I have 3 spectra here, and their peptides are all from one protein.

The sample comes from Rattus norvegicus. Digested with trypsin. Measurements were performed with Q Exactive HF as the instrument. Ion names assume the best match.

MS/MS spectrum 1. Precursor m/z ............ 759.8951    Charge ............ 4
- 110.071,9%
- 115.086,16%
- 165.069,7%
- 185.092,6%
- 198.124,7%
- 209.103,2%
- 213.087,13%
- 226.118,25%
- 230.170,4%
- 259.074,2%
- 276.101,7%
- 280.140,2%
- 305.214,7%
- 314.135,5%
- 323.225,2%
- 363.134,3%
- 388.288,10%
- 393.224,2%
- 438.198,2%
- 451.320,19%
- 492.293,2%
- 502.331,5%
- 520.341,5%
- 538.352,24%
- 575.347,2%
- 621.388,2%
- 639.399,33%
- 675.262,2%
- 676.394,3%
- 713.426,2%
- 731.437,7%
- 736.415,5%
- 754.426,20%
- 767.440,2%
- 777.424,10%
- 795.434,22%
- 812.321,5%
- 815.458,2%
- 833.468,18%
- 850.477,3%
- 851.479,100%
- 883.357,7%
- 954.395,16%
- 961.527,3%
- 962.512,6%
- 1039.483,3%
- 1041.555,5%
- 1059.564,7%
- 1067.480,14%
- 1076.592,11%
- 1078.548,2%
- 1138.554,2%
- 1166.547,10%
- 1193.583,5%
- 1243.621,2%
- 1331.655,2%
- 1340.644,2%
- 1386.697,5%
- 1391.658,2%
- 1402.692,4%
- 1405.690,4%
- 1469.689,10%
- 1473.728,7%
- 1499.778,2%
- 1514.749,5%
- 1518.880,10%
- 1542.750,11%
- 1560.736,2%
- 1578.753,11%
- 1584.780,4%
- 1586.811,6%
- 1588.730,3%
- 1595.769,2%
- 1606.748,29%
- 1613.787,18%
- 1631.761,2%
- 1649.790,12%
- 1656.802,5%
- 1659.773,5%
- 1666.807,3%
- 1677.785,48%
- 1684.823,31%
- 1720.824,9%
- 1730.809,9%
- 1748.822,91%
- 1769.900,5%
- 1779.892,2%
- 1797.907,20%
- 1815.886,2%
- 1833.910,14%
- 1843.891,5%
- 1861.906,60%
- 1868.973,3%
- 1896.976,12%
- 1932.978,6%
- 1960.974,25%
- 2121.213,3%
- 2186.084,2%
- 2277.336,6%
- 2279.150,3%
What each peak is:
mz,ion
451.320,y1
538.352,y2
639.399,y3
754.426,y4
851.479,y5
1076.592,y7
276.101,b2
363.134,b3
795.434,b4
1078.548,b7
1193.583,b8
1340.644,b9
1469.689,b10
1606.748,b11
1677.785,b12
1748.822,b13
1861.906,b14
1960.974,b15
2186.084,b17
520.341,y2-18
621.388,y3-18
736.415,y4-18
833.468,y5-18
961.527,y6-18
962.512,y6-17
1059.564,y7-17
259.074,b2-17
731.437,b4-64
777.424,b4-18
1405.690,b10-64
1542.750,b11-64
1588.730,b11-18
1613.787,b12-64
1659.773,b12-18
1684.823,b13-64
1730.809,b13-18
1797.907,b14-64
1843.891,b14-18
1896.976,b15-64
767.440,a4
1578.753,a11
1649.790,a12
1720.824,a13
1833.910,a14
1932.978,a15
185.092,int. PD-28
198.124,int. PQ-28
209.103,int. HA
213.087,int. PD
226.118,int. PQ
280.140,int. HAA
314.135,int. PDT
393.224,int. HAAL
438.198,int. PQPD
675.262,int. PGEDFE
110.071,imm(H)
305.214,tag ion
Plausible peptides: {"M[+15.9949]QSK[+304.2071]PGEDFEHAALVPQPDTSK[+304.2071]": "99%"}

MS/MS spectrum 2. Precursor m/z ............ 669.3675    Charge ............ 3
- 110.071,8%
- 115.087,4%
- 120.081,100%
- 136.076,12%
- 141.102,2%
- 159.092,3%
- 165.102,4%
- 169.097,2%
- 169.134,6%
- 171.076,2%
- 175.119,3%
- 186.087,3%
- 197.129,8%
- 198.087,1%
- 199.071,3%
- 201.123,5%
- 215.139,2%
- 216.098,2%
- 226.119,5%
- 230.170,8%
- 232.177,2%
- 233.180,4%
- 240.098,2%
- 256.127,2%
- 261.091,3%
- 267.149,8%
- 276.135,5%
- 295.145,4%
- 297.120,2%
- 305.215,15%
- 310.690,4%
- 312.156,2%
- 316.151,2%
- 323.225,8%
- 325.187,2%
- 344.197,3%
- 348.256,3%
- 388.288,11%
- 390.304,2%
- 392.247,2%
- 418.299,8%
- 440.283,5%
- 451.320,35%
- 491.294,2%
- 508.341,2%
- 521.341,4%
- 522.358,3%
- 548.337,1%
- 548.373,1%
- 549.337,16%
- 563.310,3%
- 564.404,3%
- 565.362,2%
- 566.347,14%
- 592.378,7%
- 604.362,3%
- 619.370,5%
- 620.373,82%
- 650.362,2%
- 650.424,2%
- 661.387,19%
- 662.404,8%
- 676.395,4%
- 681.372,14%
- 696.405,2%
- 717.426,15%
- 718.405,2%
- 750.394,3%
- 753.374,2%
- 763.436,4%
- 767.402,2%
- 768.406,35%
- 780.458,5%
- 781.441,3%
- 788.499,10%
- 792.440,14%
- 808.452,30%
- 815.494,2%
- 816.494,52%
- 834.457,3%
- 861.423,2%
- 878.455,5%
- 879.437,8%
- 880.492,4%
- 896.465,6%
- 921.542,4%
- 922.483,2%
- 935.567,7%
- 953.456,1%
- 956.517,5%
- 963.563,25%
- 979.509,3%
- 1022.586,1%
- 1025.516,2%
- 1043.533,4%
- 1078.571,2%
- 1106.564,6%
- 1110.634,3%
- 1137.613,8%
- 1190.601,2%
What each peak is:
mz,ion
451.320,y1
566.347,y2
681.372,y3
768.406,y4
896.465,y5
1043.533,y6
1190.601,y7
549.337,b2
620.373,b3
717.426,b4
816.494,b5
963.563,b6
1110.634,b7
548.337,y2-18
750.394,y4-18
878.455,y5-18
879.437,y5-17
1025.516,y6-18
521.341,a2
592.378,a3
788.499,a5
935.567,a6
141.102,int. AP-28
169.097,int. AP
169.134,int. PV-28
197.129,int. PV
198.087,int. QS-18
216.098,int. QS
267.149,int. FF-28
276.135,int. FQ
295.145,int. FF
344.197,int. PVF
120.081,imm(F)
305.215,tag ion
Plausible peptides: {"[+304.2071]-PFAPVFFQSDDK[+304.2071]": "99%"}

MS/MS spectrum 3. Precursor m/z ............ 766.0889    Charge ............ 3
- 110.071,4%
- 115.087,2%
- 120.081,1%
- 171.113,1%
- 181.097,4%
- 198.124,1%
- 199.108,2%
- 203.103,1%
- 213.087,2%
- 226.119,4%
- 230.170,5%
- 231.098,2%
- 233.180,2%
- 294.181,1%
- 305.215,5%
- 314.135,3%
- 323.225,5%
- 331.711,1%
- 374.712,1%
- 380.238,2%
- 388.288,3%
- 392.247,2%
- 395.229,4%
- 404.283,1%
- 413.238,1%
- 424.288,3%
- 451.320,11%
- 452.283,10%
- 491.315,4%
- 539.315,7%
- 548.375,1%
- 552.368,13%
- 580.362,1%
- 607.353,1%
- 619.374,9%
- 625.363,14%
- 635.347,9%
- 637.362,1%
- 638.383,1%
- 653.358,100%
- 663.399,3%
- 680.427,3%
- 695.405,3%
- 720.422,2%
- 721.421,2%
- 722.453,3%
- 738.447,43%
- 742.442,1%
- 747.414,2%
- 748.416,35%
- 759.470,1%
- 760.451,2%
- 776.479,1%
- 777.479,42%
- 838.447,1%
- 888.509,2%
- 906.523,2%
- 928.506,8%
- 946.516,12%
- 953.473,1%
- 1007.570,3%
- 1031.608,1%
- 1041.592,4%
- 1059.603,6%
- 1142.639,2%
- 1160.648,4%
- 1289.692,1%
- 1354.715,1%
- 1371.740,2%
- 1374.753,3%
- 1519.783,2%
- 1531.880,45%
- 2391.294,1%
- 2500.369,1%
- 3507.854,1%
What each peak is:
mz,ion
451.320,y1
552.368,y2
680.427,y3
777.479,y4
906.523,y5
1007.570,y6
392.247,b1
491.315,b2
619.374,b3
748.416,b4
946.516,b6
1059.603,b7
1160.648,b8
1289.692,b9
1519.783,b11
663.399,y3-17
331.711,y3-18(2+)
759.470,y4-18
760.451,y4-17
380.238,y4-18(2+)
888.509,y5-18
928.506,b6-18
1041.592,b7-18
1142.639,b8-18
720.422,a4
1031.608,a7
413.238,int. PTLT
305.215,tag ion
Plausible peptides: {"[+304.2071]-SVQEPTLTETEPQTK[+304.2071]": "99%"}

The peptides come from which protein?
Microtubule-associated protein 2 (Map2, P15146).